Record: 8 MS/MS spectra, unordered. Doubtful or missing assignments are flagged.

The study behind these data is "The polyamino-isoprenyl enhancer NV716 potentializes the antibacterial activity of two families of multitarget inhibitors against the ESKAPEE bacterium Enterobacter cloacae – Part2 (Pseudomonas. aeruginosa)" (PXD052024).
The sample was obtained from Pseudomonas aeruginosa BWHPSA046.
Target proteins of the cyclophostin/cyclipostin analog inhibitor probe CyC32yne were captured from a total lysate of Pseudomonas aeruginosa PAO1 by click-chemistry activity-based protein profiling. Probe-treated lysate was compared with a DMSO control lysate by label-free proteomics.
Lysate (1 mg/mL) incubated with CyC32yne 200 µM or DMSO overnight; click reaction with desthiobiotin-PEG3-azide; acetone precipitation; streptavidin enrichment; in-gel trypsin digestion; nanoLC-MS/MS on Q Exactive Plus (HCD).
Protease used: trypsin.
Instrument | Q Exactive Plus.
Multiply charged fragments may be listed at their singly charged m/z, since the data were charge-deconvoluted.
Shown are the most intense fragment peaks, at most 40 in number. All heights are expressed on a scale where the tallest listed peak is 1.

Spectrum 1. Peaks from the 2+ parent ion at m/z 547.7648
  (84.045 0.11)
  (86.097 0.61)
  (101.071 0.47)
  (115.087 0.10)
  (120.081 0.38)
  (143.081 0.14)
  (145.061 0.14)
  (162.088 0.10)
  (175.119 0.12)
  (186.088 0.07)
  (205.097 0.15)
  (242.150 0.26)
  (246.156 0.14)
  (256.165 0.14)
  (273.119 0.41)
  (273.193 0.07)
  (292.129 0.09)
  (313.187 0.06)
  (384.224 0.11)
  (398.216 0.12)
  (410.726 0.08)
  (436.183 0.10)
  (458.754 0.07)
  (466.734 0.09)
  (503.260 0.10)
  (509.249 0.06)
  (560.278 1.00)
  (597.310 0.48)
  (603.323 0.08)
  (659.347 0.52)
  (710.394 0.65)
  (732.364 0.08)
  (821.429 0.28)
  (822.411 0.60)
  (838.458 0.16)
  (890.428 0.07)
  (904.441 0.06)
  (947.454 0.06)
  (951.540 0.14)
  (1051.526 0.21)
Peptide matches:
- FGSAEQK(carb)ER (40%)
Peak labels:
  (84.045 0.11) (immonium E-H2O)
  (86.097 0.61) (?)
  (101.071 0.47) (immonium Q)
  (115.087 0.10) (?)
  (120.081 0.38) (immonium F)
  (143.081 0.14) (?)
  (145.061 0.14) (?)
  (162.088 0.10) (?)
  (175.119 0.12) (y1)
  (186.088 0.07) (?)
  (205.097 0.15) (b2)
  (242.150 0.26) (?)
  (246.156 0.14) (?)
  (256.165 0.14) (?)
  (273.119 0.41) (?)
  (273.193 0.07) (?)
  (292.129 0.09) (b3)
  (313.187 0.06) (?)
  (384.224 0.11) (?)
  (398.216 0.12) (?)
  (410.726 0.08) (?)
  (436.183 0.10) (?)
  (458.754 0.07) (?)
  (466.734 0.09) (?)
  (503.260 0.10) (?)
  (509.249 0.06) (?)
  (560.278 1.00) (?)
  (597.310 0.48) (?)
  (603.323 0.08) (y4)
  (659.347 0.52) (?)
  (710.394 0.65) (?)
  (732.364 0.08) (y5)
  (821.429 0.28) (?)
  (822.411 0.60) (?)
  (838.458 0.16) (?)
  (890.428 0.07) (y7)
  (904.441 0.06) (?)
  (947.454 0.06) (y8)
  (951.540 0.14) (?)
  (1051.526 0.21) (?)

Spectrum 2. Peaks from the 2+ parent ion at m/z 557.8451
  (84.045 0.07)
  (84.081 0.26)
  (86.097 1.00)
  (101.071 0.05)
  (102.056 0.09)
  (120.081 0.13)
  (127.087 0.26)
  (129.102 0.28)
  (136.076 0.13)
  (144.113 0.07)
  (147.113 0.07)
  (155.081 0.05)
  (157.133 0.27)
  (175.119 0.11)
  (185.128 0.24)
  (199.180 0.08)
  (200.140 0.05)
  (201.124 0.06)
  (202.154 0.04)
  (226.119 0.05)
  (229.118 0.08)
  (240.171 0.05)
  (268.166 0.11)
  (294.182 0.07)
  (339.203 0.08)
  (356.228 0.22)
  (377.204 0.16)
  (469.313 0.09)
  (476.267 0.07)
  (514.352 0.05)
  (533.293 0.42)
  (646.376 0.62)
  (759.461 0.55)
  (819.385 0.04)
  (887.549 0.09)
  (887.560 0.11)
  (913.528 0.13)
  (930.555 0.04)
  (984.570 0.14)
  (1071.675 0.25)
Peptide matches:
- LAK(carb)LLGVTEK (90%)
Theoretical neutral mass: 1113.6758 Da | Taxon: Pseudomonas aeruginosa
Peak labels:
  (84.045 0.07) (immonium E-H2O)
  (84.081 0.26) (immonium K-NH3)
  (86.097 1.00) (immonium L/I)
  (101.071 0.05) (?)
  (102.056 0.09) (immonium E)
  (120.081 0.13) (?)
  (127.087 0.26) (?)
  (129.102 0.28) (y1-H2O)
  (136.076 0.13) (?)
  (144.113 0.07) (?)
  (147.113 0.07) (y1)
  (155.081 0.05) (?)
  (157.133 0.27) (a2)
  (175.119 0.11) (?)
  (185.128 0.24) (b2)
  (199.180 0.08) (?)
  (200.140 0.05) (?)
  (201.124 0.06) (VT internal)
  (202.154 0.04) (?)
  (226.119 0.05) (?)
  (229.118 0.08) (?)
  (240.171 0.05) (?)
  (268.166 0.11) (?)
  (294.182 0.07) (?)
  (339.203 0.08) (b3-NH3)
  (356.228 0.22) (b3)
  (377.204 0.16) (y3)
  (469.313 0.09) (b4)
  (476.267 0.07) (y4)
  (514.352 0.05) (?)
  (533.293 0.42) (y5)
  (646.376 0.62) (y6)
  (759.461 0.55) (y7)
  (819.385 0.04) (?)
  (887.549 0.09) (?)
  (887.560 0.11) (?)
  (913.528 0.13) (y8-NH3)
  (930.555 0.04) (y8)
  (984.570 0.14) (y9-NH3)
  (1071.675 0.25) (?)

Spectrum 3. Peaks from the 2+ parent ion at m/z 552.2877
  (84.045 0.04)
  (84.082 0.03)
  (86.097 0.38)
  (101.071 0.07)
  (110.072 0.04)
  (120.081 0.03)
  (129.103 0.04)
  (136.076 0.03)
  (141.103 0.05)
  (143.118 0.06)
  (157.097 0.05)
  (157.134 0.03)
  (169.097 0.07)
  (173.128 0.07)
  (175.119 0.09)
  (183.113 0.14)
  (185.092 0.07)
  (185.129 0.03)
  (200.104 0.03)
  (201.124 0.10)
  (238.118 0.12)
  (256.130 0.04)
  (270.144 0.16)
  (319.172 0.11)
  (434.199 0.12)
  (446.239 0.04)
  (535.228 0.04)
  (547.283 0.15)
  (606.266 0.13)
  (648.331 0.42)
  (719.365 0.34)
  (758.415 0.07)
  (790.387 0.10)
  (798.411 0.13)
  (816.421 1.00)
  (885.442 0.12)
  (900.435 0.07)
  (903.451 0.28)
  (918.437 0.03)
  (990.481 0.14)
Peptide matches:
- LAQALAEAC(cam)R isolated at M+1 (85%)
Theoretical neutral mass: 1101.5601 Da
Peak labels:
  (84.045 0.04) (immonium E-H2O)
  (84.082 0.03) (?)
  (86.097 0.38) (immonium L/I)
  (101.071 0.07) (immonium Q)
  (110.072 0.04) (?)
  (120.081 0.03) (?)
  (129.103 0.04) (?)
  (136.076 0.03) (?)
  (141.103 0.05) (?)
  (143.118 0.06) (?)
  (157.097 0.05) (?)
  (157.134 0.03) (a2)
  (169.097 0.07) (?)
  (173.128 0.07) (?)
  (175.119 0.09) (y1)
  (183.113 0.14) (?)
  (185.092 0.07) (?)
  (185.129 0.03) (b2)
  (200.104 0.03) (?)
  (201.124 0.10) (?)
  (238.118 0.12) (?)
  (256.130 0.04) (?)
  (270.144 0.16) (?)
  (319.172 0.11) (?)
  (434.199 0.12) (?)
  (446.239 0.04) (?)
  (535.228 0.04) (y4)
  (547.283 0.15) (?)
  (606.266 0.13) (y5)
  (648.331 0.42) (?)
  (719.365 0.34) (?)
  (758.415 0.07) (?)
  (790.387 0.10) (y7)
  (798.411 0.13) (?)
  (816.421 1.00) (?)
  (885.442 0.12) (?)
  (900.435 0.07) (y8-H2O)
  (903.451 0.28) (?)
  (918.437 0.03) (y8)
  (990.481 0.14) (?)

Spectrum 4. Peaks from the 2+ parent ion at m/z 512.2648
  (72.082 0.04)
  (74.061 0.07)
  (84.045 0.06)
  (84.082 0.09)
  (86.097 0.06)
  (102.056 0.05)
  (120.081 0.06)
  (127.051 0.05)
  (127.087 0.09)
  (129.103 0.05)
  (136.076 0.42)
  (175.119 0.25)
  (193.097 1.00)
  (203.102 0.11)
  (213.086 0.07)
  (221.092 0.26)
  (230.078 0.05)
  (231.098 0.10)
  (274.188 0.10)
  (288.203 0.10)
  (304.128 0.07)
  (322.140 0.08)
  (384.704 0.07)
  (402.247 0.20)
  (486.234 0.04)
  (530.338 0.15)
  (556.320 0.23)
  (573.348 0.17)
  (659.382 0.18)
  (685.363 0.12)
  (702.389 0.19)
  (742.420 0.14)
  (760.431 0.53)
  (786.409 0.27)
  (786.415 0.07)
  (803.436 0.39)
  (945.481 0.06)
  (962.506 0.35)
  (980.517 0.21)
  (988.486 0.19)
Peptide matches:
- GYTEK(carb)QVR (90%)
Theoretical neutral mass: 1022.5145 Da
Peak labels:
  (72.082 0.04) (immonium V)
  (74.061 0.07) (immonium T)
  (84.045 0.06) (immonium E-H2O)
  (84.082 0.09) (?)
  (86.097 0.06) (?)
  (102.056 0.05) (immonium E)
  (120.081 0.06) (?)
  (127.051 0.05) (?)
  (127.087 0.09) (?)
  (129.103 0.05) (?)
  (136.076 0.42) (immonium Y)
  (175.119 0.25) (y1)
  (193.097 1.00) (a2)
  (203.102 0.11) (TE-CO internal)
  (213.086 0.07) (TE-H2O internal)
  (221.092 0.26) (b2)
  (230.078 0.05) (?)
  (231.098 0.10) (TE internal)
  (274.188 0.10) (y2)
  (288.203 0.10) (?)
  (304.128 0.07) (b3-H2O)
  (322.140 0.08) (b3)
  (384.704 0.07) (?)
  (402.247 0.20) (y3)
  (486.234 0.04) (?)
  (530.338 0.15) (?)
  (556.320 0.23) (y4-NH3)
  (573.348 0.17) (y4)
  (659.382 0.18) (?)
  (685.363 0.12) (y5-NH3)
  (702.389 0.19) (y5)
  (742.420 0.14) (?)
  (760.431 0.53) (?)
  (786.409 0.27) (y6-NH3)
  (786.415 0.07) (?)
  (803.436 0.39) (y6)
  (945.481 0.06) (?)
  (962.506 0.35) (?)
  (980.517 0.21) (?)
  (988.486 0.19) (?)

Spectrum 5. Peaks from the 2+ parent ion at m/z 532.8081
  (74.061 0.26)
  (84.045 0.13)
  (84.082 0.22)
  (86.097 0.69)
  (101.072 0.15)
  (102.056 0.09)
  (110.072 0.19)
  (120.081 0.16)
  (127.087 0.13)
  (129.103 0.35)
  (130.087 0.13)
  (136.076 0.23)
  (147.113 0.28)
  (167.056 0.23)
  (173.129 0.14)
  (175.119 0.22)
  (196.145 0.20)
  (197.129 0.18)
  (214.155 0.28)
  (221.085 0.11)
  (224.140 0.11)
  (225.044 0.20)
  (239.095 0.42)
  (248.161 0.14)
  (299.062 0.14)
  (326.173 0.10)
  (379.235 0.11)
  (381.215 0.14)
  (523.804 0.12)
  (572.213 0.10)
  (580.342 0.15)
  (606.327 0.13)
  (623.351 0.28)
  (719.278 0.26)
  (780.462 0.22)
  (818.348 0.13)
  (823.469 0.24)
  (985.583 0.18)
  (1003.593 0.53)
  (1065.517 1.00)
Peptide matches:
- QLTVAK(carb)YAK (90%)
Theoretical neutral mass: 1063.6026 Da | Taxon: Pseudomonas aeruginosa
Peak labels:
  (74.061 0.26) (immonium T)
  (84.045 0.13) (immonium Q-NH3)
  (84.082 0.22) (immonium K-NH3)
  (86.097 0.69) (immonium L/I)
  (101.072 0.15) (a1)
  (102.056 0.09) (?)
  (110.072 0.19) (?)
  (120.081 0.16) (?)
  (127.087 0.13) (?)
  (129.103 0.35) (y1-H2O)
  (130.087 0.13) (y1-NH3)
  (136.076 0.23) (immonium Y)
  (147.113 0.28) (y1)
  (167.056 0.23) (?)
  (173.129 0.14) (?)
  (175.119 0.22) (?)
  (196.145 0.20) (?)
  (197.129 0.18) (?)
  (214.155 0.28) (a2)
  (221.085 0.11) (?)
  (224.140 0.11) (b2-H2O)
  (225.044 0.20) (?)
  (239.095 0.42) (?)
  (248.161 0.14) (?)
  (299.062 0.14) (?)
  (326.173 0.10) (b3-NH3)
  (379.235 0.11) (?)
  (381.215 0.14) (y3)
  (523.804 0.12) (p-H2O++)
  (572.213 0.10) (?)
  (580.342 0.15) (?)
  (606.327 0.13) (y5-NH3)
  (623.351 0.28) (y5)
  (719.278 0.26) (?)
  (780.462 0.22) (?)
  (818.348 0.13) (?)
  (823.469 0.24) (y7)
  (985.583 0.18) (?)
  (1003.593 0.53) (?)
  (1065.517 1.00) (?)

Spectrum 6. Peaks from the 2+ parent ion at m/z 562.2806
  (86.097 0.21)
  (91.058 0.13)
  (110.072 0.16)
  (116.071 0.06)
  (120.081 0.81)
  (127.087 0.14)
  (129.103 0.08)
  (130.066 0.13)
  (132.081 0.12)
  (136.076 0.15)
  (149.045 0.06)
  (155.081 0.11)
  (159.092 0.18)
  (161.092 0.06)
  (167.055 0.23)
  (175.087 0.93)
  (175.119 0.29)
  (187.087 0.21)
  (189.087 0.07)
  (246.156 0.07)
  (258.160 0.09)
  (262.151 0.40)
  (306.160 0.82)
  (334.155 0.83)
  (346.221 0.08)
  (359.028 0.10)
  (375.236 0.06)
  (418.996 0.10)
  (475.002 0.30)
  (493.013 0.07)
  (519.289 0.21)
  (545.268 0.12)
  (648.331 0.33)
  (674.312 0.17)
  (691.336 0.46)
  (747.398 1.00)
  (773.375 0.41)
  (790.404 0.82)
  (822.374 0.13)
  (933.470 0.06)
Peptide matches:
- FWVESEK(carb)R (90%)
Theoretical neutral mass: 1122.5458 Da | Taxon: Pseudomonas aeruginosa
Peak labels:
  (86.097 0.21) (?)
  (91.058 0.13) (?)
  (110.072 0.16) (?)
  (116.071 0.06) (?)
  (120.081 0.81) (immonium F)
  (127.087 0.14) (?)
  (129.103 0.08) (?)
  (130.066 0.13) (?)
  (132.081 0.12) (?)
  (136.076 0.15) (?)
  (149.045 0.06) (?)
  (155.081 0.11) (?)
  (159.092 0.18) (immonium W)
  (161.092 0.06) (?)
  (167.055 0.23) (?)
  (175.087 0.93) (?)
  (175.119 0.29) (y1)
  (187.087 0.21) (?)
  (189.087 0.07) (?)
  (246.156 0.07) (?)
  (258.160 0.09) (?)
  (262.151 0.40) (?)
  (306.160 0.82) (a2)
  (334.155 0.83) (b2)
  (346.221 0.08) (y2)
  (359.028 0.10) (?)
  (375.236 0.06) (?)
  (418.996 0.10) (?)
  (475.002 0.30) (?)
  (493.013 0.07) (?)
  (519.289 0.21) (?)
  (545.268 0.12) (y4-NH3)
  (648.331 0.33) (?)
  (674.312 0.17) (y5-NH3)
  (691.336 0.46) (y5)
  (747.398 1.00) (?)
  (773.375 0.41) (y6-NH3)
  (790.404 0.82) (y6)
  (822.374 0.13) (?)
  (933.470 0.06) (?)

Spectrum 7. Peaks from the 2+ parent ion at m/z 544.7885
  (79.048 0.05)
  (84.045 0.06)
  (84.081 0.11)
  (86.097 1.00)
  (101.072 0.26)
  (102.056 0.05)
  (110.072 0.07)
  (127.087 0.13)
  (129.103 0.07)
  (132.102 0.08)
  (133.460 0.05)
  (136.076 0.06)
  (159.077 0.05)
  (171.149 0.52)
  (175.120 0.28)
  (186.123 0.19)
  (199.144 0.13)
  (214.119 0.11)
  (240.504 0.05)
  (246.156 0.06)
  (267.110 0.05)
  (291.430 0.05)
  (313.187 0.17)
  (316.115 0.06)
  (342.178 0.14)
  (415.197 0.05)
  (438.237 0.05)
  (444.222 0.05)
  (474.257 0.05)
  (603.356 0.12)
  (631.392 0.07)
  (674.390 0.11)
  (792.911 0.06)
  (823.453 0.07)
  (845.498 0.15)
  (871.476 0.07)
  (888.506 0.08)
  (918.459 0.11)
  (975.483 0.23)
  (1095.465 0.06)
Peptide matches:
- IGDEASK(carb)VAR (90%)
Theoretical neutral mass: 1087.5622 Da | Taxon: Pseudomonas aeruginosa
Peak labels:
  (79.048 0.05) (?)
  (84.045 0.06) (immonium E-H2O)
  (84.081 0.11) (?)
  (86.097 1.00) (immonium L/I)
  (101.072 0.26) (?)
  (102.056 0.05) (immonium E)
  (110.072 0.07) (?)
  (127.087 0.13) (?)
  (129.103 0.07) (?)
  (132.102 0.08) (?)
  (133.460 0.05) (?)
  (136.076 0.06) (?)
  (159.077 0.05) (?)
  (171.149 0.52) (?)
  (175.120 0.28) (y1)
  (186.123 0.19) (?)
  (199.144 0.13) (?)
  (214.119 0.11) (?)
  (240.504 0.05) (?)
  (246.156 0.06) (y2)
  (267.110 0.05) (?)
  (291.430 0.05) (?)
  (313.187 0.17) (?)
  (316.115 0.06) (DEA internal)
  (342.178 0.14) (?)
  (415.197 0.05) (?)
  (438.237 0.05) (?)
  (444.222 0.05) (?)
  (474.257 0.05) (?)
  (603.356 0.12) (y5)
  (631.392 0.07) (?)
  (674.390 0.11) (y6)
  (792.911 0.06) (?)
  (823.453 0.07) (?)
  (845.498 0.15) (?)
  (871.476 0.07) (?)
  (888.506 0.08) (?)
  (918.459 0.11) (y8)
  (975.483 0.23) (y9)
  (1095.465 0.06) (?)

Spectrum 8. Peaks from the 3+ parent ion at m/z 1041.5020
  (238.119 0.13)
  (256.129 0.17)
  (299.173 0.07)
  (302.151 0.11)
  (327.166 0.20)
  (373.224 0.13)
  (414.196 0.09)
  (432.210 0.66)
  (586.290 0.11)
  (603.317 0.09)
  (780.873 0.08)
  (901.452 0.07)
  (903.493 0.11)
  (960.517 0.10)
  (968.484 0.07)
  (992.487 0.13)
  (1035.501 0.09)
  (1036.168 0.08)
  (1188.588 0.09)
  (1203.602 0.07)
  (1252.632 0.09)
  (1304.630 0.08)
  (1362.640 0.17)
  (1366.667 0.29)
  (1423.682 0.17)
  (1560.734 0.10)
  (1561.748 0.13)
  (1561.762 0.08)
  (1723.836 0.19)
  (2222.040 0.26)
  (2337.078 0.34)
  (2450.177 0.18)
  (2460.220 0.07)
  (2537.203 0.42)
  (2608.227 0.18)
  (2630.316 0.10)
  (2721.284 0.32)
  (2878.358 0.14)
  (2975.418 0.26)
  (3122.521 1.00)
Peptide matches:
- FPGVNASIDGNDIVYHGYQD(cam)IGVAVSSDR (45%)
- FPGVNASIDGNDIVYHGYQDIGVAVSSD(cam)R (25%)
Peak labels for the first candidate:
  (238.119 0.13) (?)
  (256.129 0.17) (?)
  (299.173 0.07) (?)
  (302.151 0.11) (b3)
  (327.166 0.20) (?)
  (373.224 0.13) (?)
  (414.196 0.09) (QD(cam)I internal)
  (432.210 0.66) (?)
  (586.290 0.11) (b6)
  (603.317 0.09) (?)
  (780.873 0.08) (y14++)
  (901.452 0.07) (b9)
  (903.493 0.11) (y9)
  (960.517 0.10) (?)
  (968.484 0.07) (y17++)
  (992.487 0.13) (?)
  (1035.501 0.09) (p-H2O+++)
  (1036.168 0.08) (?)
  (1188.588 0.09) (?)
  (1203.602 0.07) (y11)
  (1252.632 0.09) (?)
  (1304.630 0.08) (y24++)
  (1362.640 0.17) (?)
  (1366.667 0.29) (y12)
  (1423.682 0.17) (y13)
  (1560.734 0.10) (y14)
  (1561.748 0.13) (p++)
  (1561.762 0.08) (?)
  (1723.836 0.19) (y15)
  (2222.040 0.26) (y20)
  (2337.078 0.34) (y21)
  (2450.177 0.18) (y22)
  (2460.220 0.07) (?)
  (2537.203 0.42) (y23)
  (2608.227 0.18) (y24)
  (2630.316 0.10) (?)
  (2721.284 0.32) (?)
  (2878.358 0.14) (y27)
  (2975.418 0.26) (y28)
  (3122.521 1.00) (?)